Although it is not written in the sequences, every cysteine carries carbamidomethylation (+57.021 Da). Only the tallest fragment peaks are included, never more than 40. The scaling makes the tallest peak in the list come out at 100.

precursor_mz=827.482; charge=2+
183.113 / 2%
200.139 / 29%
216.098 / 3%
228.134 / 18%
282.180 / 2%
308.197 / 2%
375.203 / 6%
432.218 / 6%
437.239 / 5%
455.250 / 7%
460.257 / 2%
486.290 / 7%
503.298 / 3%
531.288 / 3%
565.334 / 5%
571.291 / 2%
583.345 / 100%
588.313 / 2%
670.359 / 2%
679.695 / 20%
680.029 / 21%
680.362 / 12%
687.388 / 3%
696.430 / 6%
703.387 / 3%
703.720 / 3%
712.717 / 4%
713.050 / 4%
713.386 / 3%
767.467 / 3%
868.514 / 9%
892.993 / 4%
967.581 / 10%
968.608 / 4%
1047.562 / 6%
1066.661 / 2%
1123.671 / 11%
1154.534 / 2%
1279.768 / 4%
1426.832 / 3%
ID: NIFGVGVVTAIPPIEK
How sure: firm, 99%
Modified residues: none; Chemical formula: C78H128N18O21; Monoisotopic mass: 1652.9501 Da; Explained intensity: 69%; Cleavages seen: 10 of 15; Organism: Aquifex aeolicus; Measured neutral mass: 1652.949 Da; Order not fixed by the main ion series: N1-I2, G4-V5, P13-K16
Fragment ions:
183.113 / 2% none
200.139 / 29% a2
216.098 / 3% none
228.134 / 18% b2
282.180 / 2% internal AIP
308.197 / 2% internal IPP
375.203 / 6% b3
432.218 / 6% none
437.239 / 5% internal PPIE
455.250 / 7% none
460.257 / 2% none
486.290 / 7% y4
503.298 / 3% a5
531.288 / 3% b5
565.334 / 5% y5-H2O
571.291 / 2% b6-NH3
583.345 / 100% y5
588.313 / 2% b6
670.359 / 2% b7-NH3
679.695 / 20% none
680.029 / 21% none
680.362 / 12% none
687.388 / 3% b7
696.430 / 6% y6
703.387 / 3% none
703.720 / 3% none
712.717 / 4% none
713.050 / 4% none
713.386 / 3% none
767.467 / 3% y7
868.514 / 9% y8
892.993 / 4% none
967.581 / 10% y9
968.608 / 4% none
1047.562 / 6% none
1066.661 / 2% y10
1123.671 / 11% y11
1154.534 / 2% none
1279.768 / 4% y13
1426.832 / 3% y14

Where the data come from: Origin (species): Aquifex aeolicus. Conditions of this sample: strain: VF5; material: cells; medium: SME mineral medium with thiosulfate under H2/CO2; time: late exponential phase; extract: total protein extract (5% SDS), S-Trap digestion. Enzyme used for proteolysis: trypsin. Recorded with HCD fragmentation (instrument: Q Exactive).